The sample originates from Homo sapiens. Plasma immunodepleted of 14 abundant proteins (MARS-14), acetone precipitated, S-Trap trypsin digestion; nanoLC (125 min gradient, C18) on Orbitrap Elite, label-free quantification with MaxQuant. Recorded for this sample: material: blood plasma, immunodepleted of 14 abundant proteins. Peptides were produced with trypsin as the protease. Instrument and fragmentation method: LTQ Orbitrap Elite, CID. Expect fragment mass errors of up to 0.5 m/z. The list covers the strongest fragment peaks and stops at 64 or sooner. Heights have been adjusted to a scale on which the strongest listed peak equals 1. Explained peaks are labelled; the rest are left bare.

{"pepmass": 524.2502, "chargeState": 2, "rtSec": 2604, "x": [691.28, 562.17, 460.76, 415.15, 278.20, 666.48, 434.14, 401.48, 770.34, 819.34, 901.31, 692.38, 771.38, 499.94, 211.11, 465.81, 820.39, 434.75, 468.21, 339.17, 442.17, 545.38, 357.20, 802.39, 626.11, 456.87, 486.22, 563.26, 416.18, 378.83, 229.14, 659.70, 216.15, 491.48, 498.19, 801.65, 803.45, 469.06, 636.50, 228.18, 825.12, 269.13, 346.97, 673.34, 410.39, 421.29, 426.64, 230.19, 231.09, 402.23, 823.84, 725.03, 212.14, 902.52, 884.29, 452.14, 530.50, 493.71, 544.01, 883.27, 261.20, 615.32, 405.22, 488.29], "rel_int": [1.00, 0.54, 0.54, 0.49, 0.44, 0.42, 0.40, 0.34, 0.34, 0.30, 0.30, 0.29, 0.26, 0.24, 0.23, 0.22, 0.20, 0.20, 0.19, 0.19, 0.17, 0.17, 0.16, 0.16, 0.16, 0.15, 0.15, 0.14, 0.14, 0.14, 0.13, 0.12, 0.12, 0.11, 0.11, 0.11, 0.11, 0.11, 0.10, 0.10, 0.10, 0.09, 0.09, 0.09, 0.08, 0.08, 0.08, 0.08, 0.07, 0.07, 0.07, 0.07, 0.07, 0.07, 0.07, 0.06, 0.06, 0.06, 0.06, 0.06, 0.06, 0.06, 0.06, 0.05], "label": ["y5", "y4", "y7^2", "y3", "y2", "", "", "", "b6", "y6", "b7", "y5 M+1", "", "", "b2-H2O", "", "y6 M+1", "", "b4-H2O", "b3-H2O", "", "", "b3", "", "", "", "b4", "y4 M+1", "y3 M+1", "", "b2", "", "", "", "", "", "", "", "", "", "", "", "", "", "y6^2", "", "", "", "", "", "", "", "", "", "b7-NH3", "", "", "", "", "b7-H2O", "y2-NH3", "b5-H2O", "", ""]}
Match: [Formyl]-VTQEFHMK
Assignment confidence: probable
Lower-ranked matches: nothing close
Backbone bonds with an ion: 7 of 7; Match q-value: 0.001; Protein match: Apolipoprotein B-100 (APOB, P04114); Location: 4178-4185; Order taken from the database: none